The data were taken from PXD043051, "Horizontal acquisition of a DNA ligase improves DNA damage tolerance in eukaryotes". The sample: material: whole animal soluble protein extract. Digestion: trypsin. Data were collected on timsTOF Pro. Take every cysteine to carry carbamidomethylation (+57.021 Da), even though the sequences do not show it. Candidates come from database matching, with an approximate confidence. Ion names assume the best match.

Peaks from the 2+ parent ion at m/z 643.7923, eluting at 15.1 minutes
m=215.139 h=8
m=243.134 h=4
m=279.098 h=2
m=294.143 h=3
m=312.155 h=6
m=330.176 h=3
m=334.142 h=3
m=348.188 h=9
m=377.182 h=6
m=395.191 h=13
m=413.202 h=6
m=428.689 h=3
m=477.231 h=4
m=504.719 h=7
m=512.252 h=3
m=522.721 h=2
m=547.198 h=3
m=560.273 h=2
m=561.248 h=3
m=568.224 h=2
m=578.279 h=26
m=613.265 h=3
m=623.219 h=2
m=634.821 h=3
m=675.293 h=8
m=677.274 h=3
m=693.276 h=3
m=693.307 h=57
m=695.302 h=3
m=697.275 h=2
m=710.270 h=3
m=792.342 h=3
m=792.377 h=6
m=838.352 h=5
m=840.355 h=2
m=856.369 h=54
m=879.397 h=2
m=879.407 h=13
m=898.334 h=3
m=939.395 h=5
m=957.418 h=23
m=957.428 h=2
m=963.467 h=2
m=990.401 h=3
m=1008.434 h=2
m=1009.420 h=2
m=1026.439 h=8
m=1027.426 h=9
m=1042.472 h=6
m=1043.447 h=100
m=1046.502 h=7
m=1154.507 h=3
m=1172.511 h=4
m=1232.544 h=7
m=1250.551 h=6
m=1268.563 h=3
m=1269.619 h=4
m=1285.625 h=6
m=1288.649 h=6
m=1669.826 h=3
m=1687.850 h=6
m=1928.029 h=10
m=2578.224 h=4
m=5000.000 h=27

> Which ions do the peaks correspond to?
y3 348.188; y4 477.231; y5 578.279; y6 693.307; y7 856.369; y7^2 428.689; y8 957.418; b2 243.134; b8 939.395; y3-H2O 330.176; y5-H2O 560.273; y5-NH3 561.248; y6-H2O 675.293; y7-H2O 838.352; y9-H2O 1026.439; y9-NH3 1027.426; b3-H2O 312.155; b4-H2O 413.202; b7-H2O 792.342; a2 215.139; internal-YD 279.098

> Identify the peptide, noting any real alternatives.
{"EISTYDTENSK": "secure"}

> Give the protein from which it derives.
PIPK domain-containing protein (EDS130_LOCUS3644, A0A813Z8R1, Adineta ricciae), residues 369 to 379 (not unique: other genes encoding it, 1).

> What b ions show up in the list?
b2 and b8.

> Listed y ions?
y3, y4, y5, y6, y7 and y8.